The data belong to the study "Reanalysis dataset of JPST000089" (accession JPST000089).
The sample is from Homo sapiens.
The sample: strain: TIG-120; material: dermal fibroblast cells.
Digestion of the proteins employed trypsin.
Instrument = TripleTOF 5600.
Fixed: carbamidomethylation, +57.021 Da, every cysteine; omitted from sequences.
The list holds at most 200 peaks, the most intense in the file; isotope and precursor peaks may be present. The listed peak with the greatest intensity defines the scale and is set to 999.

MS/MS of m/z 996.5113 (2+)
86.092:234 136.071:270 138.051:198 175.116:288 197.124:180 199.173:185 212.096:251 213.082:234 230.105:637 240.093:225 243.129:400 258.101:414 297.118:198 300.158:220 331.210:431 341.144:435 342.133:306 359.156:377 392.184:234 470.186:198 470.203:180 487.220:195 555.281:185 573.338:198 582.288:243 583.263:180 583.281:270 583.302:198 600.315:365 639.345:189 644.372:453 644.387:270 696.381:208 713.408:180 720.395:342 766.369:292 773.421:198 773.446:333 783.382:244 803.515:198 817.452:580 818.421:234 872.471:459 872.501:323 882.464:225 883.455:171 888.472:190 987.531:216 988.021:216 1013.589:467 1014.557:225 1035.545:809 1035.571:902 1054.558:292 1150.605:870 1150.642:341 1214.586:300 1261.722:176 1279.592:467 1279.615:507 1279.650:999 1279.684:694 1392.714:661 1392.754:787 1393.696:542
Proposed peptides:
- QETQLLEDYVEAIEGVR | firm
Modifications: none | Chemical formula: C86H138N22O32 | Error: +11.7 ppm | Intensity explained: 28% | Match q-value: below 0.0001 | Protein match: Endoplasmic reticulum mannosyl-oligosaccharide 1,2-alpha-mannosidase (MAN1B1, Q9UKM7) | Location: 479-495 | Protein's organism: Homo sapiens | Observed mass: 1991.008 Da | Stretches of unproven order: Q1-T3, E7-D8, I13-E14, G15-V16
Fragment annotation: y9 (1035.545) | y12 (1392.714) | y11 (1279.615) | y8 (872.471) | y6 (644.372) | b3-H2O (341.144) | y3 (331.210) | b3 (359.156) | b3-NH3 (342.133) | y1 (175.116) | b5-H2O (582.288) | YVE internal (392.184) | VEA internal (300.158) | b4-NH3 (470.186) | y5 (573.338) | y7 (773.421) | b4 (487.220) | b5-NH3 (583.263)